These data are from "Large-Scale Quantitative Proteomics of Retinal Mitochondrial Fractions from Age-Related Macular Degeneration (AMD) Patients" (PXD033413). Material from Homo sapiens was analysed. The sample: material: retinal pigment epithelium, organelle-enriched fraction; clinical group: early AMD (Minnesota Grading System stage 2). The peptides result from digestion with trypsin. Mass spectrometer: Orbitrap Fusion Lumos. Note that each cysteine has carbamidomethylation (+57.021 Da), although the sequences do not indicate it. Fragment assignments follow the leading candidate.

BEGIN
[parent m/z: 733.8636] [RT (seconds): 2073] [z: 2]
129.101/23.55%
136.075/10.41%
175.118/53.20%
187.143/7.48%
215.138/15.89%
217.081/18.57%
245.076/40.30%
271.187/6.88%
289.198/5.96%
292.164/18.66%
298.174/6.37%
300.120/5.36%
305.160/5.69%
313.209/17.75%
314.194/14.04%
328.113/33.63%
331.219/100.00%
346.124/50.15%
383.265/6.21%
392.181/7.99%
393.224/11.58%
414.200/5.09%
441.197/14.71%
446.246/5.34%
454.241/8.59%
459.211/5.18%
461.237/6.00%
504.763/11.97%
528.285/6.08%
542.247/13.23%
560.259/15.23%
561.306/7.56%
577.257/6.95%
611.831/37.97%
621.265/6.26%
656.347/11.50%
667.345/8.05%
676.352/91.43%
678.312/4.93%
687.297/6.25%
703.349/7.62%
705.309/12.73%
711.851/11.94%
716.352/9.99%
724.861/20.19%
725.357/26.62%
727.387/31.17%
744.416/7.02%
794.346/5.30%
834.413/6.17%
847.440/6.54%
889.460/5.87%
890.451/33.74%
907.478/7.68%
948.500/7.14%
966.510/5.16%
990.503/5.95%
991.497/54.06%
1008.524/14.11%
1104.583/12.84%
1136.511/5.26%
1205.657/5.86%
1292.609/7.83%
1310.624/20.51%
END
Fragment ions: {"175.118": "y(1)", "331.219": "y(2)", "446.246": "y(3)", "744.416": "y(6)", "907.478": "y(7)", "454.241": "y(7)^2+", "1008.524": "y(8)", "504.763": "y(8)^2+", "561.306": "y(9)^2+", "611.831": "y(10)^2+", "676.352": "y(11)^2+", "245.076": "b(2)", "346.124": "b(3)", "459.211": "b(4)", "560.259": "b(5)", "794.346": "b(7)", "1136.511": "b(10)", "1292.609": "b(11)", "313.209": "y(2)-H2O", "314.194": "y(2)-NH3", "528.285": "y(4)-NH3", "656.347": "y(5)-NH3", "727.387": "y(6)-NH3", "889.460": "y(7)-H2O", "890.451": "y(7)-NH3", "990.503": "y(8)-H2O", "991.497": "y(8)-NH3", "1104.583": "y(9)-NH3", "667.345": "y(11)-H2O^2+", "328.113": "b(3)-H2O", "441.197": "b(4)-H2O", "542.247": "b(5)-H2O", "705.309": "b(6)-H2O", "217.081": "a(2)", "724.861": "precursor-H2O^2+", "725.357": "precursor-NH3^2+", "187.143": "int. TL-CO", "215.138": "int. TL", "414.200": "int. AQVD", "136.075": "immonium Y"}
Sequence: DETLTYAQVDRR
Conf.: very high, 99%
PTMs: none | Explained intensity: 80% | Protein match: Long-chain fatty acid transport protein 2 (SLC27A2, O14975) | Protein positions: 76-87 | Taxon: Homo sapiens